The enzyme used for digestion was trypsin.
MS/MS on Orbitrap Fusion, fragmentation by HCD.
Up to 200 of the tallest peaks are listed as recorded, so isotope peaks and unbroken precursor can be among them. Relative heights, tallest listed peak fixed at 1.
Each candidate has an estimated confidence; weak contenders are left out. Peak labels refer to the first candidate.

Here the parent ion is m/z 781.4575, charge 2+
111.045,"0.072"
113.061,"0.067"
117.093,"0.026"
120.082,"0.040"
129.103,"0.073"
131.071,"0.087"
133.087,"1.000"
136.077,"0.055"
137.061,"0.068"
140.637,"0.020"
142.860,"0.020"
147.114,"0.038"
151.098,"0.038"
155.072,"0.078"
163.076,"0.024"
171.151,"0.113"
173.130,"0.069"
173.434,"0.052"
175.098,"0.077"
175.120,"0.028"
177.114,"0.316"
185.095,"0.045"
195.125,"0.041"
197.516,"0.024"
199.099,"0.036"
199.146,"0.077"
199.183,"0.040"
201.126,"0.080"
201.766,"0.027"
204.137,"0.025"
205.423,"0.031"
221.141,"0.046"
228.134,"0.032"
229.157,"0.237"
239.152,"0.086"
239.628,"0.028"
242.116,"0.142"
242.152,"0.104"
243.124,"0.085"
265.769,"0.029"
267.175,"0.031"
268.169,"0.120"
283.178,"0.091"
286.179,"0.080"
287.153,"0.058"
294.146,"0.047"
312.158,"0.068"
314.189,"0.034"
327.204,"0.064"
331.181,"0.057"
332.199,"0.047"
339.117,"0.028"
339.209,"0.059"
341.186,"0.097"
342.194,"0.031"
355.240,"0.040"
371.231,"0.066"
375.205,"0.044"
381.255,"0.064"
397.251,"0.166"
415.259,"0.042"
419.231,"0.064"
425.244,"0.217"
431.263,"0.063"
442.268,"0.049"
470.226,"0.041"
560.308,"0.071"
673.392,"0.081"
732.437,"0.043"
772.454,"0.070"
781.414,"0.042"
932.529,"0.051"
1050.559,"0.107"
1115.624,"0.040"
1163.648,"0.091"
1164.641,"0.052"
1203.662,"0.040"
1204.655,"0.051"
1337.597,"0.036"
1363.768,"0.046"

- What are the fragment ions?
  147.11 is y1 +K, 204.14 is y2 +G, 332.20 is y3 +Q, 431.26 is y4 +V, 560.31 is y5 +E, 673.39 is y6 +I, 772.45 is y7 +V, 1050.56 is y9 +DY, 1163.65 is y10 +I, 1363.77 is y12 +SI, 199.15 is b2 +VV, 286.18 is b3 +S, 129.10 is y1-H2O, 268.17 is b3-H2O, 381.26 is b4-H2O, 171.15 is a2, 136.08 is Y immonium

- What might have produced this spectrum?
    VVSIIDYVIEVQGK (confidence 0.99)

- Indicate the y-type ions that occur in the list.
  y1, y2, y3, y4, y5, y6, y7, y9, y10 and y12.

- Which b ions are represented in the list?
  b2 and b3.